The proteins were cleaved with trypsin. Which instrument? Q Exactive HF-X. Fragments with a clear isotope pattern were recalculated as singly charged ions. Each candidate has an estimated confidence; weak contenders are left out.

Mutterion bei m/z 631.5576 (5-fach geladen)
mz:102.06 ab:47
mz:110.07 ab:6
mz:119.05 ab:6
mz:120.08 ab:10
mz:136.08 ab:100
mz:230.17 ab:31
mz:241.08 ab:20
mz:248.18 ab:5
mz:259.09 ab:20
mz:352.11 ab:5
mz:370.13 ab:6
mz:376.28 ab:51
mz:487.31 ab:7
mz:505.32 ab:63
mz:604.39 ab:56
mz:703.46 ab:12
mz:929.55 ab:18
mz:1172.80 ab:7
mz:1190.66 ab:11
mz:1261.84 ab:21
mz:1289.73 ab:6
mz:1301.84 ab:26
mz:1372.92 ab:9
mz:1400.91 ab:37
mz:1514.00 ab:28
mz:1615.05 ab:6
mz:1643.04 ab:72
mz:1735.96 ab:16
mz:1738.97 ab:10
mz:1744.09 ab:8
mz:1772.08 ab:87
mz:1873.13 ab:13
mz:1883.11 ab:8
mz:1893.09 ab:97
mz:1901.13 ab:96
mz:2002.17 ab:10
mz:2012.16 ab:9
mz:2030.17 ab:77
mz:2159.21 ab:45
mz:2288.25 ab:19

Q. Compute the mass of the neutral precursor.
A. The neutral mass is 3152.752 Da, from (m/z − 1.00728) × 5.

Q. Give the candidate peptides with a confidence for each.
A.
1. [TMT6plex]-K[TMT6plex]K[TMT6plex]VEEVLEEEEEEYVVEK[TMT6plex] - 99%

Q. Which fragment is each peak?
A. imm(E) = 102.06, imm(Y) = 136.08, intact tag = 230.17, internal EE-H2O = 241.08, internal EE = 259.09, y1 = 376.28, y2-H2O = 487.31, y2 = 505.32, y3 = 604.39, y4 = 703.46, b4 = 1172.80, b5 = 1301.84, a6 = 1372.92, b6 = 1400.91, b7 = 1514.00, a8 = 1615.05, b8 = 1643.04, a9 = 1744.09, b9 = 1772.08, a10 = 1873.13, b10-H2O = 1883.11, b10 = 1901.13, a11 = 2002.17, b11-H2O = 2012.16, b11 = 2030.17, b12 = 2159.21, b13 = 2288.25

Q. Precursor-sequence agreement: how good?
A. The theoretical value, m/z 631.5576, yields a relative error of 0.0 ppm.

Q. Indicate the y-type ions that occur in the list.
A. y1, y2, y3 and y4.

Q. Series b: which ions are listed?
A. b4, b5, b6, b7, b8, b9, b10, b11, b12 and b13.